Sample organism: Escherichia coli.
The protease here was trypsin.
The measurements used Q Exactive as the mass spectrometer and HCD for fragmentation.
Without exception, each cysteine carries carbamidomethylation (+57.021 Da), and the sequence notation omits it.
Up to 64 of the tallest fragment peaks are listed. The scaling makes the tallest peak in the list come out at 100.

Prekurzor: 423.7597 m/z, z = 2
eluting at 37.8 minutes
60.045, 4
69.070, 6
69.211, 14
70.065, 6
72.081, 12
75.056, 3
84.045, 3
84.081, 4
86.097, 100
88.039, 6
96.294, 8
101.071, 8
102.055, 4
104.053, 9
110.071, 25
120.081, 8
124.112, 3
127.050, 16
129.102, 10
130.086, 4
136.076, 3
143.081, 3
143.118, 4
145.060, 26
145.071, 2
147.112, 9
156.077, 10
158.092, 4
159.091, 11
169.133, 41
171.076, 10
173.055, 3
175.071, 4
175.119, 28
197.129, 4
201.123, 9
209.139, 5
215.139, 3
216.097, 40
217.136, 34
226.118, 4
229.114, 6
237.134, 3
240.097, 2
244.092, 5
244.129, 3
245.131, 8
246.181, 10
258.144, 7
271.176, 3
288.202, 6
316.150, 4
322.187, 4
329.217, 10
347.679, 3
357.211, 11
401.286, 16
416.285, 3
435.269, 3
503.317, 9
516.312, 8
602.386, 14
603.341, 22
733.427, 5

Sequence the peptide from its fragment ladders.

The precursor, m/z 423.7597 with charge state 2+, has neutral mass 845.505 Da.

Reading from the C-terminal end, the y series starts at water plus a proton (19.018):
y1 147.112: +128.094 = K
y2 246.181: +99.069 = V
y4 416.285: +170.104 = perhaps A + V, or G + L/I (order unknown)
y5 503.317: +87.032 = S
y6 602.386: +99.069 = V
y7 733.427: +131.041 = M
Step from the final y ion to the whole peptide (MH+): 113.09 = L/I

Reading, N- to C-terminus: LMVS[170.104]VK (unresolved stretches are given as masses). Mass does not tell L from I, so L stands for either.

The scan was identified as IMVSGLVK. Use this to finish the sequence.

170.104 = GL (calculated 170.106)
Peptide mass: 845.504 Da (calculated).

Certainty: confident, 99%
Peaks accounted for:
y1 +K 147.112
y2 +V 246.181
y4 +GL 416.285
y5 +S 503.317
y6 +V 602.386
y7 +M 733.427
b2 +IM 245.131
y1-H2O 129.102
y1-NH3 130.086
a2 217.136
int(VSG-H2O) 226.118
int(VSG) 244.129
int(SGL) 258.144
int(VSGL) 357.211
Imm-S 60.045
Imm-V 72.081
Imm-K-NH3 84.081
Imm-L/I 86.097
Imm-M 104.053